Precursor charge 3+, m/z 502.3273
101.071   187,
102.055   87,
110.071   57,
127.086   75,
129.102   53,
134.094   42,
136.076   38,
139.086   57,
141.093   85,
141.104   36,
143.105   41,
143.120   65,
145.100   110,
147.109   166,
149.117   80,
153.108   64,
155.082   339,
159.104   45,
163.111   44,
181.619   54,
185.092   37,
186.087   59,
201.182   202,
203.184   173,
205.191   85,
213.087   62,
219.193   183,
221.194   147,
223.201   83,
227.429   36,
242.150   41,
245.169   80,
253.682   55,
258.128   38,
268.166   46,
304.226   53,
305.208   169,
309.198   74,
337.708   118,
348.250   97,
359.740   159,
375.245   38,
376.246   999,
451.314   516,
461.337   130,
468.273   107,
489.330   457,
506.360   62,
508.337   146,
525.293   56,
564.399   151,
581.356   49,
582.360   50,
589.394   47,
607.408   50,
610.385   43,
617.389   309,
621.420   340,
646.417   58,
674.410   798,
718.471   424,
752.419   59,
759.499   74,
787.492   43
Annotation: 451.314 = y1 +K[iTRAQ8plex], 564.399 = y2 +L, 621.420 = y3 +G, 718.471 = y4 +P, 359.740 = y4^2, 376.246 = b1 +[iTRAQ8plex]-A, 489.330 = b2 +L, 617.389 = b3 +Q, 674.410 = b4 +G, 787.492 = b5 +I, 348.250 = a1, 461.337 = a2, 589.394 = a3, 646.417 = a4, 759.499 = a5, 127.086 = internal-PG-28, 155.082 = internal-PG, 186.087 = internal-QG, 242.150 = internal-LQ, 268.166 = internal-GIP, 101.071 = immonium Q
Call: [iTRAQ8plex]-ALQGIPGLK[iTRAQ8plex]
Estimated confidence: 99%
Mods: an iTRAQ 8-plex tag on the N-terminus and an iTRAQ 8-plex tag on K9
Formula: C55[13C]14H121N17[15N]2O17
Theoretical neutral mass: 1503.9598 Da
Mass error: +0.2 ppm
Cleavages seen: 8 of 8

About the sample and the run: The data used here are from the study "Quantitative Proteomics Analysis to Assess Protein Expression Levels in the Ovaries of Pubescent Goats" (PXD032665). The sample comes from Capra hircus. Peptides were generated by digestion with trypsin. The instrument was Q Exactive HF.